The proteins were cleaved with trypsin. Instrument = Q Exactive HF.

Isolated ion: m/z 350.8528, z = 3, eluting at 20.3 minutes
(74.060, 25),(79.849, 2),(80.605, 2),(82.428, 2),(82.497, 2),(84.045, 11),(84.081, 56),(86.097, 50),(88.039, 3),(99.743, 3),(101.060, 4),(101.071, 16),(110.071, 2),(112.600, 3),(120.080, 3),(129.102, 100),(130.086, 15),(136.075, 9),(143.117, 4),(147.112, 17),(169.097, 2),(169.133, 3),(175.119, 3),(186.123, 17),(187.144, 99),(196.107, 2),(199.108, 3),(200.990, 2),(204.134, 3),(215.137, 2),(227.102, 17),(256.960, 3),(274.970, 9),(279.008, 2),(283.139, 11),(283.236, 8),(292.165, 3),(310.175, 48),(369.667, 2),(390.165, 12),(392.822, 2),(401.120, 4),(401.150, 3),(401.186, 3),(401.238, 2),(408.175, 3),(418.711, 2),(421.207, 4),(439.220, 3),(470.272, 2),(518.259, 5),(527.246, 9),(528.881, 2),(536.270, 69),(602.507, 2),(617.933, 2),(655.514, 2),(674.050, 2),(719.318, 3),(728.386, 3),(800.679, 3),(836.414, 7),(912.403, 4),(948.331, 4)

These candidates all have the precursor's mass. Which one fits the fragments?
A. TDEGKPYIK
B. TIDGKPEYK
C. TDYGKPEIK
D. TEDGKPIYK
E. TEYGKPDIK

TIDGKPEYK, choice B.

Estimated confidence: 0.99
Annotation: 74.060 y(1)++; 84.045 Imm-E-H2O; 84.081 Imm-K-NH3; 86.097 Imm-L/I; 88.039 Imm-D; 129.102 y(1)-H2O; 130.086 y(1)-NH3; 136.075 Imm-Y; 147.112 y(1); 186.123 int GK; 187.144 a(2); 199.108 int PE-CO; 215.137 b(2); 227.102 int PE; 292.165 y(2)-H2O; 310.175 y(2); 390.165 int PEY; 418.711 y(7)++; 421.207 y(3)-H2O; 439.220 y(3); 518.259 y(4)-H2O; 536.270 y(4); 836.414 y(7)